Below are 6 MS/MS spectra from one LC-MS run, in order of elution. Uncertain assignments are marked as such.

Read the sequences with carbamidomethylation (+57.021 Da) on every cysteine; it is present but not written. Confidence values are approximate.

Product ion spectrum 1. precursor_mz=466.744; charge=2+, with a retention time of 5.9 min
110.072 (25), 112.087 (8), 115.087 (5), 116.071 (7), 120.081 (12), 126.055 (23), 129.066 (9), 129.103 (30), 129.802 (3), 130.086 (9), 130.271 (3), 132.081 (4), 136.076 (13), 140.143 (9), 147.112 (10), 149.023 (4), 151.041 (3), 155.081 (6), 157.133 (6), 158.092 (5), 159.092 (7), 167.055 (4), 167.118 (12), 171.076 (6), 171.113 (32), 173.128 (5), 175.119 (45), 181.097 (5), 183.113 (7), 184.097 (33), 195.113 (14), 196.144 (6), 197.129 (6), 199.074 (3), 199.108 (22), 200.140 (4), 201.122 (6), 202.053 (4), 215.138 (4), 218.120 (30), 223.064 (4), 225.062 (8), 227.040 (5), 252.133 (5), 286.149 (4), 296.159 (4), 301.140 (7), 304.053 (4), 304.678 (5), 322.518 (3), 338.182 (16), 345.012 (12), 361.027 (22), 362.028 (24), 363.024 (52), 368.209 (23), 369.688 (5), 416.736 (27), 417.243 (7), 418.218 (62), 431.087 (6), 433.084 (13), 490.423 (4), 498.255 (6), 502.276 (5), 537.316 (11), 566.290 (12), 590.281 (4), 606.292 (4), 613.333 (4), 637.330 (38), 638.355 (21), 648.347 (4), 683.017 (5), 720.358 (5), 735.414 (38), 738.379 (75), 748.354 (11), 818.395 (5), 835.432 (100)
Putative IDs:
* PPTAK(+100.02)YR (confidence 0.90)
Modified residues: succinylation on K5
Bonds covered: 6 of 6
Source protein: Syntaxin-binding protein 1 (Stxbp1, O08599)
Location: 94-100
Precursor neutral mass: 931.473 Da
Peptide ends: one end was not made by the enzyme
Fragment assignments: {"imm R-NH3": 112.087, "imm Y": 136.076, "y1-NH3": 158.092, "a2": 167.118, "y1": 175.119, "b2": 195.113, "b3": 296.159, "y2": 338.182, "y6^2+": 418.218, "int PTAK(+100.02)": 498.255, "y3": 566.290, "y4": 637.330, "y5": 738.379, "y6-NH3": 818.395, "y6": 835.432}

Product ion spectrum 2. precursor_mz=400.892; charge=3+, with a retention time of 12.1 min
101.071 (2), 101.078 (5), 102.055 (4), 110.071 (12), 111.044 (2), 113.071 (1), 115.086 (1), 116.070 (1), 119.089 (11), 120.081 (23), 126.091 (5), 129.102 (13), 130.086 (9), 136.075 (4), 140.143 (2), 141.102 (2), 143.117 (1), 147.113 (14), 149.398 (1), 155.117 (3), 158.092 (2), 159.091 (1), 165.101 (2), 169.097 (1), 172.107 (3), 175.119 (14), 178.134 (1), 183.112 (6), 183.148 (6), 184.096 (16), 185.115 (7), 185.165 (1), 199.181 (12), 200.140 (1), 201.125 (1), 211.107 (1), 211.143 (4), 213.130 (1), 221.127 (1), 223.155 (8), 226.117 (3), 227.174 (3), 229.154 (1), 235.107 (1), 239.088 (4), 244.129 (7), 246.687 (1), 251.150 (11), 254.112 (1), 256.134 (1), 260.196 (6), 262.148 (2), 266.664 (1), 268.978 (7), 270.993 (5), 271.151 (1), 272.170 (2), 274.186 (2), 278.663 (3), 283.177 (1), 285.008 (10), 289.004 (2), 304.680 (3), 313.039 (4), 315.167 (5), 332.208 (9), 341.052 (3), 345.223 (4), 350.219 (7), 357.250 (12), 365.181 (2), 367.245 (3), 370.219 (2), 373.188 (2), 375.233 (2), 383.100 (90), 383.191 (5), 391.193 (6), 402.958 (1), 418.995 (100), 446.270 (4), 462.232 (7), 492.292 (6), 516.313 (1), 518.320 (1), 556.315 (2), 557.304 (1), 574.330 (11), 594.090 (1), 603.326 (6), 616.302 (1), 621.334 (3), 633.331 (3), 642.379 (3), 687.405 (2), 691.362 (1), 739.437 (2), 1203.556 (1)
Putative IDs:
* KDFAPGK(+100.02)PLK (confidence 0.90)
Modified residues: succinylation on K7
Bonds covered: 8 of 9
Source protein: Aconitate hydratase, mitochondrial (Aco2, Q99KI0)
Location: 730-739
Precursor neutral mass: 1199.654 Da
Peptide ends: one end was not made by the enzyme
Fragment assignments: {"imm F": 120.081, "y1-H2O": 129.102, "y1-NH3": 130.086, "y1": 147.113, "b2-H2O": 226.117, "b2": 244.129, "y2": 260.196, "y3": 357.250, "y6^2+": 370.219, "b3-H2O": 373.188, "b3": 391.193, "b4": 462.232, "b6": 616.302, "y5": 642.379, "y6": 739.437}

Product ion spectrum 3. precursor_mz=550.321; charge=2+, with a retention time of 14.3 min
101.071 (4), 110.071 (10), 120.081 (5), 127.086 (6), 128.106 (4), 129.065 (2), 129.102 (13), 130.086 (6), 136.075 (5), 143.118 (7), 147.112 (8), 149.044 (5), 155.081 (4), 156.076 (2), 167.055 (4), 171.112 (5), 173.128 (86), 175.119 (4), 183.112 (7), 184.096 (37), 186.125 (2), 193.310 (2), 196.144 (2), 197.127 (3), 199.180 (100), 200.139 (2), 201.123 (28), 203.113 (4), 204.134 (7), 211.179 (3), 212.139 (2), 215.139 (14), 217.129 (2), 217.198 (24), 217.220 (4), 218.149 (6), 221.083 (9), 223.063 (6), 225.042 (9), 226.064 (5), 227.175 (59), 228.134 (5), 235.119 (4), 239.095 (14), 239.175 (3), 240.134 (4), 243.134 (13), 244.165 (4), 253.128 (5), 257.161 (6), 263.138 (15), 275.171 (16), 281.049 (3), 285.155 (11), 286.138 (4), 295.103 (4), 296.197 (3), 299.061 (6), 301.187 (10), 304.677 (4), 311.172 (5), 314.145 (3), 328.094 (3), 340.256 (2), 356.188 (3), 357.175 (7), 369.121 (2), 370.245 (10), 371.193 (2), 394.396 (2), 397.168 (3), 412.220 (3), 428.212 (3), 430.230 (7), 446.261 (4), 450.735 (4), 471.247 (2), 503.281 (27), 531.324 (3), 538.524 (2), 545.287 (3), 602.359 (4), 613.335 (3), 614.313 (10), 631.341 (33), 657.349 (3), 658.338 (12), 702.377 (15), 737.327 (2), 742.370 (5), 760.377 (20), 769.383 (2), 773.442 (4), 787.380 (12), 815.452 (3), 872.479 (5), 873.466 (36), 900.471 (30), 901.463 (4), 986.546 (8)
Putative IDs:
* ILLEQGK(+100.02)AK (confidence 0.90)
Modified residues: succinylation on K7
Bonds covered: 8 of 8
Precursor neutral mass: 1098.627 Da
Peptide ends: one end was not made by the enzyme
Fragment assignments: {"imm Q": 101.071, "y1-H2O": 129.102, "y1-NH3": 130.086, "y1": 147.112, "a2": 199.180, "y2-H2O": 200.139, "y2-NH3": 201.123, "y2": 218.149, "b2": 227.175, "b3": 340.256, "int GK(+100.02)A": 357.175, "int LEQ": 371.193, "int LEQG": 428.212, "y3": 446.261, "y4": 503.281, "y5-NH3": 614.313, "y5": 631.341, "y6-H2O": 742.370, "y6": 760.377, "y7": 873.466, "y8": 986.546}

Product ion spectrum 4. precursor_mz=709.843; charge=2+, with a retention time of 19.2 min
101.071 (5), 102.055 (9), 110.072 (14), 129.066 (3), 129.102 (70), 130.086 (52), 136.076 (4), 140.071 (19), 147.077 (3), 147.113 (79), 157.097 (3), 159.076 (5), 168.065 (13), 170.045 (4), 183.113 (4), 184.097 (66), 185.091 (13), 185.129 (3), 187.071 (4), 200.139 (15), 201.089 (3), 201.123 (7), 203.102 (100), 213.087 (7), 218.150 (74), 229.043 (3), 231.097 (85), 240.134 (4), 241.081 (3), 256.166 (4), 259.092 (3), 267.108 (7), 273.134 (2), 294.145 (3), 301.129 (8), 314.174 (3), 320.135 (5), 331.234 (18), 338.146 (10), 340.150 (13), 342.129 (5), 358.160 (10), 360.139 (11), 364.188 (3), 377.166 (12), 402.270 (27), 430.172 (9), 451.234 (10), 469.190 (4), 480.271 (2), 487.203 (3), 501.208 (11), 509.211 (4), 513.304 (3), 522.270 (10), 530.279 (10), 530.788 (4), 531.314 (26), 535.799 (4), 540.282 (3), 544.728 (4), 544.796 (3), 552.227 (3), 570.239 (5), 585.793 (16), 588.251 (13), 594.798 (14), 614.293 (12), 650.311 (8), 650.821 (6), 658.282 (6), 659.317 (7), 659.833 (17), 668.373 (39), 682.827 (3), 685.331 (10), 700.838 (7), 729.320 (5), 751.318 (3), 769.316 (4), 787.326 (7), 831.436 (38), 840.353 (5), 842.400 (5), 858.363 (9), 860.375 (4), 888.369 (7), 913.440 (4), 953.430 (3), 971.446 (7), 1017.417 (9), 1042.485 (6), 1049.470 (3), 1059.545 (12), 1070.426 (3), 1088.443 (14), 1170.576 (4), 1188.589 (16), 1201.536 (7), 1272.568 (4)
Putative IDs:
* TEEK(+100.02)YHEALAK (confidence 0.90)
Modified residues: succinylation on K4
Bonds covered: 10 of 10
Source protein: Superoxide dismutase [Mn], mitochondrial (Sod2, P09671)
Location: 65-75
Precursor neutral mass: 1417.671 Da
Peptide ends: one end was not made by the enzyme
Fragment assignments: {"imm E": 102.055, "imm H": 110.072, "y1-H2O": 129.102, "y1-NH3": 130.086, "imm Y": 136.076, "y1": 147.113, "int AL": 185.129, "y2-H2O": 200.139, "int EA": 201.089, "y2-NH3": 201.123, "a2": 203.102, "b2-H2O": 213.087, "y2": 218.150, "b2": 231.097, "int EE-H2O": 241.081, "int ALA": 256.166, "int EE": 259.092, "int HE": 267.108, "int YH-CO": 273.134, "int YH": 301.129, "int HEA-H2O": 320.135, "y3": 331.234, "int HEA": 338.146, "int EK(+100.02)-H2O": 340.150, "b3-H2O": 342.129, "int EK(+100.02)": 358.160, "b3": 360.139, "y4": 402.270, "int YHE": 430.172, "int EEK(+100.02)-H2O": 469.190, "int EEK(+100.02)": 487.203, "int YHEA": 501.208, "b7^2+": 509.211, "y5-H2O": 513.304, "y8^2+": 530.279, "y5": 531.314, "b8^2+": 544.728, "b4-H2O": 570.239, "y9-H2O^2+": 585.793, "b4": 588.251, "y9^2+": 594.798, "y10-H2O^2+": 650.311, "int EK(+100.02)YH": 658.282, "y10^2+": 659.317, "y6": 668.373, "prec-H2O^2+": 700.838, "b5": 751.318, "y7": 831.436, "a6": 860.375, "b6": 888.369, "b7": 1017.417, "y8": 1059.545, "b8": 1088.443, "y9-H2O": 1170.576, "y9": 1188.589, "b9": 1201.536, "b10": 1272.568}

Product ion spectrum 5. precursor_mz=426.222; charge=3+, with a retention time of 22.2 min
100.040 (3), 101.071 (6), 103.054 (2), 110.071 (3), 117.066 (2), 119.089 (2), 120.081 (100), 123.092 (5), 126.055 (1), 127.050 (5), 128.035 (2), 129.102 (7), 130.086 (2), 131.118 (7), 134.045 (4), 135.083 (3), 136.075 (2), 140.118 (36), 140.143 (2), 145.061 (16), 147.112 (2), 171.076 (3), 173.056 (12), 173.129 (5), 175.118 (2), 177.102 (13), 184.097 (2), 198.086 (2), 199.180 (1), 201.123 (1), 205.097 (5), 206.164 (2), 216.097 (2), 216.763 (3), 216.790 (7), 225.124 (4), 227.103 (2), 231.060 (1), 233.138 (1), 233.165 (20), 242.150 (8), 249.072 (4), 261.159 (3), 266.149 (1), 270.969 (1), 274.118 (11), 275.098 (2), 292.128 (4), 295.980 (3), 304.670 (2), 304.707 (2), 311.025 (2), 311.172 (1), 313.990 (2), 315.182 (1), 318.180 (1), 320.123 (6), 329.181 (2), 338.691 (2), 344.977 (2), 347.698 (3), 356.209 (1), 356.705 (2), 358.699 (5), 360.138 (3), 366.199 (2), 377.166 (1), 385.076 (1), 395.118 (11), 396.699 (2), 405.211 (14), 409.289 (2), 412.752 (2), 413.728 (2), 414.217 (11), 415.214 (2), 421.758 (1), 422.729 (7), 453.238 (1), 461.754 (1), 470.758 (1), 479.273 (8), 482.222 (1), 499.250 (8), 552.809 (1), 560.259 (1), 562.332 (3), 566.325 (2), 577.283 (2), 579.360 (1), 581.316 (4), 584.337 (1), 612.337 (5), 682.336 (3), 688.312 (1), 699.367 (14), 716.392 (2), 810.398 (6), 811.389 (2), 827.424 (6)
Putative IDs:
* DGLFQILGDNGK (confidence 0.90)
Modified residues: none
Bonds covered: 6 of 11
Source protein: Protein VAC14 homolog (Vac14, Q80WQ2)
Location: 219-230
Precursor neutral mass: 1275.644 Da
Peptide ends: one end was not made by the enzyme
Fragment assignments: {"imm Q": 101.071, "imm F": 120.081, "y1-H2O": 129.102, "y1-NH3": 130.086, "a2": 145.061, "y1": 147.112, "b2": 173.056, "y3": 318.180, "y7^2+": 358.699, "y8-H2O^2+": 413.728, "y8-NH3^2+": 414.217, "y8^2+": 422.729, "y10^2+": 552.809, "y11^2+": 581.316, "y7-NH3": 699.367, "y7": 716.392, "b8-NH3": 827.424}

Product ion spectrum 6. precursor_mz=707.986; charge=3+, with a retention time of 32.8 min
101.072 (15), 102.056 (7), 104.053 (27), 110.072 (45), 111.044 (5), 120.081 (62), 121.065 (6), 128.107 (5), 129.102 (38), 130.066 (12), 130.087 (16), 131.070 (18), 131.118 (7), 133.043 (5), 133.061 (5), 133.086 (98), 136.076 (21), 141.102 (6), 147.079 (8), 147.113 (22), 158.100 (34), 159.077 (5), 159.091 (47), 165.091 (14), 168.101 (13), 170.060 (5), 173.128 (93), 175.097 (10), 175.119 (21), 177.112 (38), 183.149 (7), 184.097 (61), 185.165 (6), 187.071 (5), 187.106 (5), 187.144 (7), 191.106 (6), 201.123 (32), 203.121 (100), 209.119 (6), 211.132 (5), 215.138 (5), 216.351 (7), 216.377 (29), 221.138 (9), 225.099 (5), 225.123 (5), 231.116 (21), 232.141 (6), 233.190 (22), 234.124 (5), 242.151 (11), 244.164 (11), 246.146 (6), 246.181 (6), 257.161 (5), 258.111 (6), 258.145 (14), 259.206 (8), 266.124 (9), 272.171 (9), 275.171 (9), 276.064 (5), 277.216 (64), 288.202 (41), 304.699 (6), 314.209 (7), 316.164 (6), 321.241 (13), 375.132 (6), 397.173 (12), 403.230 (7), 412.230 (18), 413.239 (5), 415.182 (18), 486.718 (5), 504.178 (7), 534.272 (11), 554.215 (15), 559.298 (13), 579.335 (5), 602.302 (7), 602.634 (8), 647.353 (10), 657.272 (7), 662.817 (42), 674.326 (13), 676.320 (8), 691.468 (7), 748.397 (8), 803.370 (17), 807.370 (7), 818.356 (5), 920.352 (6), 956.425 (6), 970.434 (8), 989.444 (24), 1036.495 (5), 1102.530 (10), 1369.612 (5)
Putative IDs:
* MVGEK(+100.02)CDVLWEDFHQK with an M+1 precursor (confidence 0.75)
* none of these (confidence 0.25)
Precursor neutral mass: 2120.936 Da (M+1 peak)
Fragment assignments: {"imm Q": 101.072, "imm E": 102.056, "imm M": 104.053, "imm H": 110.072, "imm F": 120.081, "y1-H2O": 129.102, "y1-NH3": 130.087, "imm C(cam)": 133.043, "y1": 147.113, "imm W": 159.091, "a2": 203.121, "b2": 231.116, "y2-H2O": 257.161, "y2-NH3": 258.145, "y2": 275.171, "int CDV": 375.132, "int GEK(+100.02)-H2O": 397.173, "y3": 412.230, "int GEK(+100.02)": 415.182, "y7-NH3^2+": 486.718, "int K(+100.02)CD": 504.178, "y4": 559.298, "y5": 674.326, "y6": 803.370, "b7": 920.352, "y7": 989.444, "y8": 1102.530}

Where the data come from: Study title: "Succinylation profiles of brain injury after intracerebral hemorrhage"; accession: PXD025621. Taxon: Mus musculus. Brain tissue lysed in urea buffer with nicotinamide and trichostatin A, trypsin-digested, succinyllysine peptides enriched with antibody beads, C18 ZipTip desalting; EASY-nLC 1200 reverse-phase gradient, Q Exactive HF(-X) data-dependent HCD, label-free quantification. Recorded for this sample: strain: C57BL/6; material: brain tissue; treatment: sham (saline injection); time: 3 days after surgery; extract: succinyllysine-enriched peptides. The enzyme used for digestion was trypsin. Spectra from Q Exactive HF, fragmentation method HCD.